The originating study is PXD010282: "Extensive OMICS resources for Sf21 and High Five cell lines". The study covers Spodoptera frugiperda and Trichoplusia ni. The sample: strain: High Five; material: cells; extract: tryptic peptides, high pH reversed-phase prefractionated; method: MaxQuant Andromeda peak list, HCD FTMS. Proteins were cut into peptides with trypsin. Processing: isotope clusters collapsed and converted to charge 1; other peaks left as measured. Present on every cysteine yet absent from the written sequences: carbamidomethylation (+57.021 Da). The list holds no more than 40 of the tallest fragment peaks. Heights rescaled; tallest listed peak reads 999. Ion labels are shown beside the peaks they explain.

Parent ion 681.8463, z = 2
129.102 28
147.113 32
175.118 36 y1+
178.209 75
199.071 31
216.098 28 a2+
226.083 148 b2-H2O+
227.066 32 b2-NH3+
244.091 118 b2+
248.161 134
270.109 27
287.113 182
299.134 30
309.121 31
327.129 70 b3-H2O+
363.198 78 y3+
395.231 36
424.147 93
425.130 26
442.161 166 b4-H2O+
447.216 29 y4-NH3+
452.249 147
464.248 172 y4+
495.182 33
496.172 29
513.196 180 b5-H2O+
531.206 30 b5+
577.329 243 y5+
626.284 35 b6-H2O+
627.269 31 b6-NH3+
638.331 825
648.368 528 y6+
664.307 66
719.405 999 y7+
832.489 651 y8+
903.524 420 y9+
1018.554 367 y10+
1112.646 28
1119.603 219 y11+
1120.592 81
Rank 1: ENTDALAALTSTR
Posterior probability: 99%
Modifications: none
Chemical formula: C55H95N17O23
Calculated monoisotopic mass: 1361.6787 Da
Precursor error: -0.5 ppm
Bond coverage: 10 of 12
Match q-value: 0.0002
Protein match: PHD finger protein 14 isoform X1 (LOC113500783, A0A7E5WAL0)
Protein's organism: Trichoplusia ni
Measured neutral mass: 1361.678 Da
Order not shown by the fragments: E1-N2, S11-T12